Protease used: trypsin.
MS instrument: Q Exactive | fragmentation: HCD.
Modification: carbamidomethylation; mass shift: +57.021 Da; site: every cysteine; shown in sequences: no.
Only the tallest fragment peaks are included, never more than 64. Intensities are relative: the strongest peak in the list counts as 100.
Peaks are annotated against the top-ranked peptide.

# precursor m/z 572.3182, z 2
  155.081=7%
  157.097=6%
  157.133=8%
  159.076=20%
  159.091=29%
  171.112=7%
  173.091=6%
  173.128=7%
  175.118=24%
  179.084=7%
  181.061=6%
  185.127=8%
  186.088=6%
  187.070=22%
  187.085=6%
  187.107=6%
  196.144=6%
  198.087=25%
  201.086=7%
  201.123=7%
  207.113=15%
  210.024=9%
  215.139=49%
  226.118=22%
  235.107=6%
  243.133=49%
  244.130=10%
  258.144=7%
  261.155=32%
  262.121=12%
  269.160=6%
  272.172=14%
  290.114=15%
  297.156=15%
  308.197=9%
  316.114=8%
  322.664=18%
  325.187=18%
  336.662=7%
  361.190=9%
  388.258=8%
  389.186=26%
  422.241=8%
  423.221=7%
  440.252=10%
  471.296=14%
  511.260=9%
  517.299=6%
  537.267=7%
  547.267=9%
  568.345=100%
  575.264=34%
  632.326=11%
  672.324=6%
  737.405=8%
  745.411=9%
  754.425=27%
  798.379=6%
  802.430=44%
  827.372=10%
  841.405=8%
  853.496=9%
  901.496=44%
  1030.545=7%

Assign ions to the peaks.
a2: 215.139
b2: 243.133
y2-NH3: 258.144
y3: 388.258
y4: 517.299
y5: 632.326
y6: 745.411
y7: 802.430
y8: 901.496
y9: 1030.545

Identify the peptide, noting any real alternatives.
LEVGLDELQK
ID confidence: firm

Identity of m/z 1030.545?
That's y9 at m/z 1030.545, in other words the last 9 residues (EVGLDELQK), charge 1+.

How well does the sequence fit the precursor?
Error +3.1 ppm vs. calculated m/z 572.3164.